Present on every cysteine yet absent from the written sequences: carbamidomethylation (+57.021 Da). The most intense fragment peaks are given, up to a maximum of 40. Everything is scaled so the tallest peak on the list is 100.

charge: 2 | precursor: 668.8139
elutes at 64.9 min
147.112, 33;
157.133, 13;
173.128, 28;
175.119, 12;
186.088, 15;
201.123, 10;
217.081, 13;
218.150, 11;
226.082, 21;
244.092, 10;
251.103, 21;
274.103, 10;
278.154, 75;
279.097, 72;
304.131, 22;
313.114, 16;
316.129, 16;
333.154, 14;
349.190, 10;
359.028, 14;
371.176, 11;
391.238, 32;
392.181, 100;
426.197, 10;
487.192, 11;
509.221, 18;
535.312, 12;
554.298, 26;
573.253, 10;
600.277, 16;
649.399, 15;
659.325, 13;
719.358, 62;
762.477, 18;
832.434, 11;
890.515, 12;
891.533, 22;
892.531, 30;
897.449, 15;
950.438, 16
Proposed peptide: SEGIMTWELDR
Certainty: 90%
Formula: C57H89N15O20S
Theoretical neutral mass: 1335.6129 Da
Precursor error: +0.3 ppm
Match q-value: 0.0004
Protein's organism: Bos taurus
Observed mass: 1335.613 Da
What each peak is: 175.119 y1; 950.438 y7; 217.081 b2; 274.103 b3

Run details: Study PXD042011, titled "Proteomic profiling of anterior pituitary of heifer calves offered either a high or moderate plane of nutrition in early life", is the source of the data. Sample: Bos taurus. Sample details: material: anterior pituitary; treatment: high plane of nutrition; time: 21 weeks of age. The digestion used trypsin. Mass spectrometer: Q Exactive HF. Fragmentation method: HCD.